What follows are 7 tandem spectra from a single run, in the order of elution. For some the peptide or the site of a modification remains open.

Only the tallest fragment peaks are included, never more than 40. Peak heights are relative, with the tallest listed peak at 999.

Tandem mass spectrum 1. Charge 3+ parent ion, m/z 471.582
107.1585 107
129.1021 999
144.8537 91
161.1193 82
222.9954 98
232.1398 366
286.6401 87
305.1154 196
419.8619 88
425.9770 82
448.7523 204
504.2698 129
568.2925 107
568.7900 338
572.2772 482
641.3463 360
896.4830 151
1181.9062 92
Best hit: MKQEPVKPQDGR, 85%
Theoretical neutral mass: 1411.7242 Da
Share of listed intensity explained: 55%
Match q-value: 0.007
From protein: Ras-like GTP-binding protein Rho1 (PSYICH_LOCUS2290, A0A9P0CNA3)
Protein's organism: Psylliodes chrysocephalus
Marked peaks:
m/z 232.14: y2+
m/z 286.64: y5++
m/z 448.75: y8++
m/z 504.27: y9-H2O++
m/z 568.29: y10-H2O++
m/z 568.79: y10-NH3++
m/z 572.28: y5+
m/z 641.35: y11++
m/z 896.48: y8+

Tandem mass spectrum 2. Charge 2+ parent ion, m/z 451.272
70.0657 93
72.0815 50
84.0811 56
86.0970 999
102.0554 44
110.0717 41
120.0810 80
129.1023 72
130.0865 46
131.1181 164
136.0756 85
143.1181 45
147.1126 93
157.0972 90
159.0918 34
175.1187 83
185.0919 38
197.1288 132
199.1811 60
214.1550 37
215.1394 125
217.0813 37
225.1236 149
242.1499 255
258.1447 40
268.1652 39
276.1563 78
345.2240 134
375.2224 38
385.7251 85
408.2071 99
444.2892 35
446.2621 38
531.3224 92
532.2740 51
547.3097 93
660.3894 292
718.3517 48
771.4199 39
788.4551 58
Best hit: LQITELGK, 90%
Theoretical neutral mass: 900.5280 Da
Share of listed intensity explained: 63%
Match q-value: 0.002
From protein: HAT C-terminal dimerisation domain-containing protein (PSYICH_LOCUS15629, A0A9P0D7U7)
Protein's organism: Psylliodes chrysocephalus
Marked peaks:
m/z 84.08: immonium K-NH3
m/z 86.10: immonium L/I
m/z 102.06: immonium E
m/z 129.10: y1-H2O+
m/z 130.09: y1-NH3+
m/z 147.11: y1+
m/z 197.13: int(IT-H2O)
m/z 214.16: a2+
m/z 215.14: int(IT)
m/z 225.12: b2-NH3+
m/z 242.15: b2+
m/z 385.73: y7-H2O++
m/z 446.26: y4+
m/z 547.31: y5+
m/z 660.39: y6+
m/z 771.42: y7-NH3+
m/z 788.46: y7+

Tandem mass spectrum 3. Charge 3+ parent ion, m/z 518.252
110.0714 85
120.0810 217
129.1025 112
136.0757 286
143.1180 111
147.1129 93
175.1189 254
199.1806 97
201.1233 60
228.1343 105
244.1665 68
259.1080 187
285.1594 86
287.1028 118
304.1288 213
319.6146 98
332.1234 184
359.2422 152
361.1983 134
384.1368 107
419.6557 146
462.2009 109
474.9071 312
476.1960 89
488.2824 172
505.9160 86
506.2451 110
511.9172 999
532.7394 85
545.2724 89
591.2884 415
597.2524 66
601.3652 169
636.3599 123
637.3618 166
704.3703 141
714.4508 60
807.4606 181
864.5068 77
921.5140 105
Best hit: none found

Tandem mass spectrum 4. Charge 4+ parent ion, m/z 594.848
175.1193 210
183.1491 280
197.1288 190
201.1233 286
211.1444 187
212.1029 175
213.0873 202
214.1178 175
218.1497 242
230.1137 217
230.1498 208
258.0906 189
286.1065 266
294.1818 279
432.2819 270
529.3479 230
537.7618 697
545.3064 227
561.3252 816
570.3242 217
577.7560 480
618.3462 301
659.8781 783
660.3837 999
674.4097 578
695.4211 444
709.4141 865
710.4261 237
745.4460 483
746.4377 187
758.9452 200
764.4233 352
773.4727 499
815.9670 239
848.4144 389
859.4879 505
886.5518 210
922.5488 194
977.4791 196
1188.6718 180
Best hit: no peptide assigned

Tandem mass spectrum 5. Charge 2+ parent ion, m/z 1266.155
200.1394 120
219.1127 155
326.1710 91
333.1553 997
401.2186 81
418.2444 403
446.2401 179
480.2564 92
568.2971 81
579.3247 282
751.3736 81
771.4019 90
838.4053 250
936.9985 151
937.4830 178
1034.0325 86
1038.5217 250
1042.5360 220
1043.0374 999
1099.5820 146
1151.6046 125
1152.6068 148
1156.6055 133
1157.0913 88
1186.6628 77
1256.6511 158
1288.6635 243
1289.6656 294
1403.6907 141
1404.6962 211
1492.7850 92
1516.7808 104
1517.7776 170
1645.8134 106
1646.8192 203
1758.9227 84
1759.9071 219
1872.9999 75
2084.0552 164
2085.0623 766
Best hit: unknown

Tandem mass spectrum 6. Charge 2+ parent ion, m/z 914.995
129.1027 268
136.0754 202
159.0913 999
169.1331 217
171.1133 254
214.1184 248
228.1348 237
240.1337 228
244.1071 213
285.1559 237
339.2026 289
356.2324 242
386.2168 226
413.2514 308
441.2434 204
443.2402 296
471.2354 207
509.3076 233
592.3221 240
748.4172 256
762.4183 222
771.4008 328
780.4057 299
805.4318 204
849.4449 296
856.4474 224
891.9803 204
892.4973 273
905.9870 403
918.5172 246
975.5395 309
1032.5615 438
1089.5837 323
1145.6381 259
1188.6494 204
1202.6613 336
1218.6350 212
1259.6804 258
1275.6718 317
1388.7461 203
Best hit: no reliable match

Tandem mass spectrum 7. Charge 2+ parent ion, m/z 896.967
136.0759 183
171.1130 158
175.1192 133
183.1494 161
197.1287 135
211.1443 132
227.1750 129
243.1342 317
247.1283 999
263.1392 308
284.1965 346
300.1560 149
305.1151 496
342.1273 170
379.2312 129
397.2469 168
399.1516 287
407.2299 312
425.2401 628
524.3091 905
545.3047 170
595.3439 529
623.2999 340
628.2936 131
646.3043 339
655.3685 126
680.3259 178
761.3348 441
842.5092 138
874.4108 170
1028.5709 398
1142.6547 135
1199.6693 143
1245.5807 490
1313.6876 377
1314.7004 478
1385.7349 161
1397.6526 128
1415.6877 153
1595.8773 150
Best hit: no confident match

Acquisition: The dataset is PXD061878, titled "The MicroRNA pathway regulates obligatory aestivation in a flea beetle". Organism: Psylliodes chrysocephalus. Sample conditions: material: whole body, adult females (pool of 4). enzyme=trypsin. Precursors were fragmented using HCD; instrument: Q Exactive.